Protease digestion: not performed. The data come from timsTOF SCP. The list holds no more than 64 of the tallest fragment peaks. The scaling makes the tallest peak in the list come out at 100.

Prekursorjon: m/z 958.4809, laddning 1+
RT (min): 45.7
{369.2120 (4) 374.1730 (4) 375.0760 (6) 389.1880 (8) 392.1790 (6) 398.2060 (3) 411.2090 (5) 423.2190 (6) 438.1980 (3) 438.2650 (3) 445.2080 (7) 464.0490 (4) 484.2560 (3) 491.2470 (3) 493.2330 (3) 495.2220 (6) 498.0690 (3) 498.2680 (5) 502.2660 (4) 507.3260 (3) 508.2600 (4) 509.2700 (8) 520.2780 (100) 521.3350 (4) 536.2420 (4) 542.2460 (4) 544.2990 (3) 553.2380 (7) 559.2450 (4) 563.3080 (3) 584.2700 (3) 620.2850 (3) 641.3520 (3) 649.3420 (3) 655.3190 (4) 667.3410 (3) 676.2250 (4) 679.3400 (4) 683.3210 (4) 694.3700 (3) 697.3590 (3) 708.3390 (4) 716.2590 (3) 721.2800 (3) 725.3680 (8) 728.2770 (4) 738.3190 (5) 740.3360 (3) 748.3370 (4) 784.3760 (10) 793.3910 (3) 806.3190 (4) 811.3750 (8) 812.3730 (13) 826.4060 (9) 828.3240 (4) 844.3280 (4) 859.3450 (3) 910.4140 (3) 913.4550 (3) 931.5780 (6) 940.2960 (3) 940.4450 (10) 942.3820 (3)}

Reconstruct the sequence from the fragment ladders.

The precursor has m/z 958.4809 and charge 1+, which gives a neutral mass of 957.474 Da.

y-ion series, C-terminus onward, starting at 19.018 (water plus a proton):
y ion 423.2190: +404.2012 = a stretch of undetermined residues
y ion 520.2780: +97.0590 = P
y ion 667.3410: +147.0630 = F
y ion 811.3750: +144.0340 = a gap that could be G + S
Final y -> MH+: 147.11 = F

Starting from a proton (1.007), the b series reads from the N-terminus:
b ion 536.2420: +535.2347 = a stretch of undetermined residues
b ion 683.3210: +147.0790 = F
b ion 812.3730: +129.0520 = E
From the final b ion to the full peptide (MH+, water subtracted): 128.10 = K

Result: F[gap 144.0340]FPFEK, incomplete where a mass is shown.

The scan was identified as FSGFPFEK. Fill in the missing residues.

SG weighs 144.053, for the gap of 144.0340.
Total: 957.460 Da calculated, 957.474 Da from the precursor.

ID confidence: firm, 99%
Fragment matches:
* 520.2780 = y4
* 812.3730 = b7
* 940.4450 = precursor-H2O
* 811.3750 = y7
* 423.2190 = y3
* 655.3190 = a6
* 683.3210 = b6
* 374.1730 = int. PFE
* 508.2600 = a5
* 502.2660 = y4-H2O
* 536.2420 = b5
* 793.3910 = y7-H2O
* 649.3420 = y5-H2O
* 667.3410 = y5